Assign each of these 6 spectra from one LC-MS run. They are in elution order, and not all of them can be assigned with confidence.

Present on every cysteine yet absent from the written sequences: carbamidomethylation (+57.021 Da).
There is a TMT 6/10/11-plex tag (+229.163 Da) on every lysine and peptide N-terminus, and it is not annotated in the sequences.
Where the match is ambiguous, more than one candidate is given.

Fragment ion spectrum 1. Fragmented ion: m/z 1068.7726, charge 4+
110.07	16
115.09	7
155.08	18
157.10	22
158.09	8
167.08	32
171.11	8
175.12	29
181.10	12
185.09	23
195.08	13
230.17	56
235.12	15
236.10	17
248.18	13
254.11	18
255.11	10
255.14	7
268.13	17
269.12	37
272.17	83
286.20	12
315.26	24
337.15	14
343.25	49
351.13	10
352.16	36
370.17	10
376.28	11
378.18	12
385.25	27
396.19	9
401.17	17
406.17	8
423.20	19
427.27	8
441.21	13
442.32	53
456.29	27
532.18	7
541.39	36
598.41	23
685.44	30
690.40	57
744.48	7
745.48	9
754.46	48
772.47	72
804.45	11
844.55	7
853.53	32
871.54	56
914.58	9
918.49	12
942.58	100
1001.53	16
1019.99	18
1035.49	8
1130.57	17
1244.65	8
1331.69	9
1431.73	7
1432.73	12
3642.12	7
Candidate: IVVGSSVAPGNTAPS[+79.9663]PSSPTSPTSDATTSLEM[+15.9949]NNPHAIPR via the M+2 peak
Match probability: 0.20
Could also be: IVVGSSVAPGNTAPSPSS[+79.9663]PTSPTSDATTSLEM[+15.9949]NNPHAIPR via the M+2 peak (0.15); IVVGSSVAPGNTAPSPSSPTS[+79.9663]PTSDATTSLEM[+15.9949]NNPHAIPR via the M+2 peak (0.15); IVVGSSVAPGNTAPSPSSPTSPTSDATTS[+79.9663]LEM[+15.9949]NNPHAIPR via the M+2 peak (0.05)
Too few site-determining ions to place the modification firmly.
What each peak is for the first candidate: 110.07 [Imm-H]; 155.08 [int PG]; 157.10 [int VG]; 158.09 [y1-NH3+]; 167.08 [int PS-H2O]; 171.11 [int VA]; 175.12 [y1+]; 185.09 [int PS]; 230.17 [intact tag]; 235.12 [int PH]; 255.14 [y2-NH3+]; 269.12 [int PGN]; 272.17 [y2+]; 315.26 [a1+]; 343.25 [b1+]; 370.17 [int PGNT]; 385.25 [y3+]; 401.17 [int PTSD]; 441.21 [int PGNTA]; 442.32 [b2+]; 456.29 [y4+]; 541.39 [b3+]; 598.41 [b4+]; 685.44 [b5+]; 690.40 [y6+]; 744.48 [a6+]; 745.48 [a6+ isotope]; 754.46 [b6-H2O+]; 772.47 [b6+]; 804.45 [y7+]; 853.53 [b7-H2O+]; 871.54 [b7+]; 914.58 [a8+]; 918.49 [y8+]; 942.58 [b8+]; 1001.53 [y9-CH4SO+]; 1130.57 [y10-CH4SO+]; 1431.73 [y13-CH4SO+]; 1432.73 [y13-CH4SO+ isotope]

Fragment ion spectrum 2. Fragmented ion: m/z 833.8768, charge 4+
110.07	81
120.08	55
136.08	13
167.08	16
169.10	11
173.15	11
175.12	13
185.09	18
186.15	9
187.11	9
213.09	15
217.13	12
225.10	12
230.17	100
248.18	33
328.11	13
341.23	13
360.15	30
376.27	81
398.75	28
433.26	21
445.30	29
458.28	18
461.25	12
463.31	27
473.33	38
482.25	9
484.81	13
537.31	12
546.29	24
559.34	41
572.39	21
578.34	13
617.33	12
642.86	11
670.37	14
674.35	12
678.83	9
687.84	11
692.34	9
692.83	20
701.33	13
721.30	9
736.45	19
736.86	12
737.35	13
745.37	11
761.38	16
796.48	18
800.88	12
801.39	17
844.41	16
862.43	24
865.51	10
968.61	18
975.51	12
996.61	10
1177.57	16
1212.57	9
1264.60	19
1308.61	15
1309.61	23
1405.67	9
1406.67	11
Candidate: MGQAGSTISN[+0.9840]S[+79.9663]HAQPFDFPDDNQNSK
Match probability: 0.35
Could also be: MGQAGSTISNS[+79.9663]HAQPFDFPDDNQN[+0.9840]SK (0.30); MGQAGSTISNSHAQPFDFPDDNQNS[+79.9663]K via the M+1 peak (0.20)
What each peak is for the first candidate: 110.07 [Imm-H]; 120.08 [Imm-F]; 230.17 [intact tag]; 328.11 [int PDD]; 360.15 [int PFD]; 376.27 [y1+]; 445.30 [y2-H2O+]; 463.31 [y2+]; 546.29 [b3+]; 559.34 [y3-H2O+]; 617.33 [b4+]; 674.35 [b5+]; 692.34 [b12-H3PO4++]; 761.38 [b6+]; 844.41 [b7-H2O+]; 862.43 [b7+]; 975.51 [b8+]; 1177.57 [b10+]; 1309.61 [y22-H3PO4++]

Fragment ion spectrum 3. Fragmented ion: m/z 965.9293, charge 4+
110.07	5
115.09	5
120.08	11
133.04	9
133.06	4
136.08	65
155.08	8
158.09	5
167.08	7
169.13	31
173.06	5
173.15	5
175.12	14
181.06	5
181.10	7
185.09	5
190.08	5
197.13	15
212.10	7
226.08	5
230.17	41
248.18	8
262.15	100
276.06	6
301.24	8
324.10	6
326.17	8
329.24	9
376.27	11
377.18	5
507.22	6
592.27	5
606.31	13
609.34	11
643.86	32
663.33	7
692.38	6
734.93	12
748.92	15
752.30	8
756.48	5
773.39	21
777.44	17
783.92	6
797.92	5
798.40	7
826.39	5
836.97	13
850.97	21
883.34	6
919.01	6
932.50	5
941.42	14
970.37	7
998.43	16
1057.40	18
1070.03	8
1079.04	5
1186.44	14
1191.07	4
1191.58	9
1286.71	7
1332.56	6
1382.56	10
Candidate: VSNQDSKS[+79.9663]PLGFYCDQNPVESSMCQSN[+0.9840]SR
Match probability: 0.90
Could also be: none found
Molecular formula: C150[13C]8H249N42[15N]2O60PS3 | Theoretical neutral mass: 3859.6895 Da | Error: -0.4 ppm
What each peak is: 120.08 [Imm-F]; 133.04 [Imm-C(cam)]; 136.08 [Imm-Y]; 158.09 [y1-NH3+]; 169.13 [int PV-CO]; 175.12 [y1+]; 197.13 [int PV]; 212.10 [int NP]; 230.17 [intact tag]; 262.15 [y2+]; 276.06 [int CD]; 301.24 [a1+]; 324.10 [int YC]; 326.17 [int PVE]; 329.24 [b1+]; 377.18 [y3+]; 592.27 [y5+]; 609.34 [b7++]; 643.86 [b8-H3PO4++]; 692.38 [b9-H3PO4++]; 748.92 [b10-H3PO4++]; 752.30 [y6+]; 773.39 [b5+]; 777.44 [b11-H3PO4++]; 797.92 [b10++]; 850.97 [b12-H3PO4++]; 883.34 [y7+]; 932.50 [b13-H3PO4++]; 970.37 [y8+]; 1057.40 [y9+]; 1070.03 [b15-H3PO4++]; 1186.44 [y10+]; 1191.07 [b17-H3PO4++]; 1191.58 [b17-H3PO4++ isotope]; 1286.71 [b8-H3PO4+]; 1382.56 [y12+]

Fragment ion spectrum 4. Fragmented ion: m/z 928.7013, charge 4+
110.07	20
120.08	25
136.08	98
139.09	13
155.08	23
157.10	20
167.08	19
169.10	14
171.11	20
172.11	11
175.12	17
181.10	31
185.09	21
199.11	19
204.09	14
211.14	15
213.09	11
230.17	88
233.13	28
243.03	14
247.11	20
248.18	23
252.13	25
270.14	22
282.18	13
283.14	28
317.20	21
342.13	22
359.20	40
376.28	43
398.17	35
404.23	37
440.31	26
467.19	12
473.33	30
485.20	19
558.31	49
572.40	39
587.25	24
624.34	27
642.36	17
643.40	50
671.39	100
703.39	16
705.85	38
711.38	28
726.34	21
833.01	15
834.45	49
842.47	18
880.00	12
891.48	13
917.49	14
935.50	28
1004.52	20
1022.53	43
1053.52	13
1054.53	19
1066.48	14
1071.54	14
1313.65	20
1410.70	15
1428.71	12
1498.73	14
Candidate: SSPGLYTSPGQDSLQPTAVSPPYGGDIS[+79.9663]PVSPSR via the M+1 peak
Match probability: 0.70
Could also be: SSPGLYTSPGQDSLQPTAVSPPYGGDISPVS[+79.9663]PSR via the M+1 peak (0.15)
Too few site-determining ions to place the modification firmly.
What each peak is for the first candidate: 136.08 [Imm-Y]; 155.08 [int PG]; 157.10 [int SP-CO]; 167.08 [int SP-H2O]; 171.11 [int GL]; 175.12 [y1+]; 181.10 [int PT-H2O]; 185.09 [int SP]; 199.11 [int PT]; 230.17 [intact tag]; 252.13 [int PTA-H2O]; 270.14 [int PTA]; 283.14 [int PGQ]; 317.20 [b1+]; 359.20 [y3+]; 398.17 [int PGQD]; 404.23 [b2+]; 485.20 [int PGQDS]; 558.31 [b4+]; 587.25 [int PPYGGD]; 624.34 [y6-H2O+]; 642.36 [y6+]; 643.40 [a5+]; 671.39 [b5+]; 705.85 [y14-H3PO4++]; 711.38 [y7-H3PO4+]; 834.45 [b6+]; 917.49 [b7-H2O+]; 935.50 [b7+]; 1004.52 [b8-H2O+]; 1022.53 [b8+]; 1053.52 [y11-H3PO4+]; 1054.53 [y11-H3PO4+ isotope]; 1313.65 [y13-H3PO4+]; 1410.70 [y14-H3PO4+]

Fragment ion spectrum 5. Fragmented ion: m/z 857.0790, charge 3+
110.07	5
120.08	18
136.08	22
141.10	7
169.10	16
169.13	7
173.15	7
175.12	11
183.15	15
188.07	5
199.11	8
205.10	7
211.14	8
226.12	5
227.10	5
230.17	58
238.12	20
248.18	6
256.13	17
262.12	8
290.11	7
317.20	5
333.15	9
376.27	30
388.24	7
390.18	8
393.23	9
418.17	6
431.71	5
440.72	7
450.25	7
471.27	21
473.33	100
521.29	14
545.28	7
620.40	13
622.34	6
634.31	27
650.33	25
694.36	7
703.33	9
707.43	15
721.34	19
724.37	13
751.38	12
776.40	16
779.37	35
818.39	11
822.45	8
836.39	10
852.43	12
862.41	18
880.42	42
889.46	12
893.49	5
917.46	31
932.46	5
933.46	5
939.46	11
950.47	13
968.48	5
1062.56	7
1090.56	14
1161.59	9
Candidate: YGAEETPLAGS[+79.9663]YGAADSFPK
Match probability: 0.70
Could also be: YGAEETPLAGSY[+79.9663]GAADSFPK (0.30)
Too few site-determining ions to place the modification firmly.
What each peak is for the first candidate: 120.08 [Imm-F]; 136.08 [Imm-Y]; 183.15 [int PL-CO]; 199.11 [int TP]; 211.14 [int PL]; 230.17 [intact tag]; 376.27 [y1+]; 393.23 [b1+]; 450.25 [b2+]; 473.33 [y2+]; 521.29 [b3+]; 620.40 [y3+]; 622.34 [a4+]; 650.33 [b4+]; 707.43 [y4+]; 751.38 [a5+]; 779.37 [b5+]; 822.45 [y5+]; 836.39 [y14-H2O++]; 852.43 [a6+]; 862.41 [b6-H2O+]; 880.42 [b6+]; 893.49 [y6+]; 1062.56 [a8+]; 1090.56 [b8+]; 1161.59 [b9+]

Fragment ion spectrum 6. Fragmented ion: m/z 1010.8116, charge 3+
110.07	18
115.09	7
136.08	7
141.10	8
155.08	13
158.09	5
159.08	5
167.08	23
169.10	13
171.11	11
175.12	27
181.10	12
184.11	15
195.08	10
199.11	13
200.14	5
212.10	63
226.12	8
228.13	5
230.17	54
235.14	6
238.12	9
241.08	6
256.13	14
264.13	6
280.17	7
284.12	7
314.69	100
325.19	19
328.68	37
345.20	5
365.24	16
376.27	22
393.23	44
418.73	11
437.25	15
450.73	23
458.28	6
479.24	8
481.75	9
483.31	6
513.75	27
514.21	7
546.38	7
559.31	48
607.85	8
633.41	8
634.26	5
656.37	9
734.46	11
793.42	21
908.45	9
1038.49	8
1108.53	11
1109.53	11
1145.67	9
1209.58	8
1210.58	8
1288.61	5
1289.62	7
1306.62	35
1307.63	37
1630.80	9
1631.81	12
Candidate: YPS[+79.9663]PPM[+15.9949]GSVSAPNLPTAEDNLEYVR via the M+1 peak
Match probability: 0.90
Could also be: none found
Molecular formula: C127[13C]4H203N31[15N]O46PS | Theoretical neutral mass: 3028.4092 Da
What each peak is: 136.08 [Imm-Y]; 158.09 [y1-NH3+]; 175.12 [y1+]; 230.17 [intact tag]; 238.12 [int SAP-H2O]; 256.13 [int SAP]; 325.19 [int PNL]; 365.24 [a1+]; 393.23 [b1+]; 437.25 [y3+]; 514.21 [int PTAED]; 559.31 [b3-H3PO4+]; 656.37 [b4-H3PO4+]; 793.42 [y6+]; 908.45 [y7+]; 1108.53 [y9+]; 1109.53 [y9+ isotope]; 1209.58 [y10+]; 1210.58 [y10+ isotope]; 1288.61 [y11-H2O+]; 1289.62 [y11-H2O+ isotope]; 1306.62 [y11+]; 1307.63 [y11+ isotope]; 1630.80 [y14+]; 1631.81 [y14+ isotope]

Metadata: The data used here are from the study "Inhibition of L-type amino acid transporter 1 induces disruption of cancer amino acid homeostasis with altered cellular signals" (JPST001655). This one is from Homo sapiens. Phosphoproteomics of three human biliary tract cancer cell lines treated briefly with the LAT1 inhibitor JPH203 versus untreated controls. Cells were treated for 15 or 30 minutes to find immediate phosphorylation signaling changes. The sample: material: biliary tract cancer cells; strain: KKU-100; time: 15 min; extract: Fe(III)-IMAC phosphopeptide enrichment. The proteins underwent trypsin digestion. Instrument = Q Exactive.